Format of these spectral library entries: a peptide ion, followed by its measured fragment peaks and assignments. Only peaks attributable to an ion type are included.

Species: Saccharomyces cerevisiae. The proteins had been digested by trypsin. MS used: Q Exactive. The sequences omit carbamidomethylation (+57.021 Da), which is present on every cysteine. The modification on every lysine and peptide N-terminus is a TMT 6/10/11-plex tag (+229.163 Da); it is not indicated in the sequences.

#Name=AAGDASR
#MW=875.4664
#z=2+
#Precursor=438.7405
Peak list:
- [112.087, 32.8] <immonium R-NH3>
- [158.093, 48.4] <y1-NH3>
- [175.119, 93.1] <y1>
- [230.171, 100.0] <cleaved tag>
- [245.125, 12.4] <y2-NH3>
- [273.213, 14.3] <a1>
- [301.208, 15.3] <b1>
- [333.189, 60.8] <y3>
- [544.294, 83.9] <b4>
- [576.275, 12.6] <y6>
- [615.331, 26.5] <b5>
$$$$
Conf.: 95%

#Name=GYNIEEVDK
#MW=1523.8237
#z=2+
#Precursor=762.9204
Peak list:
- [230.171, 100.0] <cleaved tag>
- [287.192, 14.9] <b1>
- [376.277, 53.8] <y1>
- [422.263, 12.1] <a2>
- [450.256, 13.5] <b2>
- [491.305, 8.2] <y2>
- [564.299, 33.4] <b3>
- [590.374, 10.0] <y3>
- [649.390, 13.2] <a4>
- [677.383, 18.7] <b4>
- [719.413, 11.6] <y4>
- [778.432, 4.9] <a5>
- [806.426, 26.1] <b5>
- [848.460, 10.2] <y5>
- [907.475, 6.8] <a6>
- [935.470, 22.5] <b6>
- [961.546, 6.8] <y6>
- [1034.536, 6.7] <b7>
- [1149.569, 17.0] <b8>
$$$$
Conf.: 99%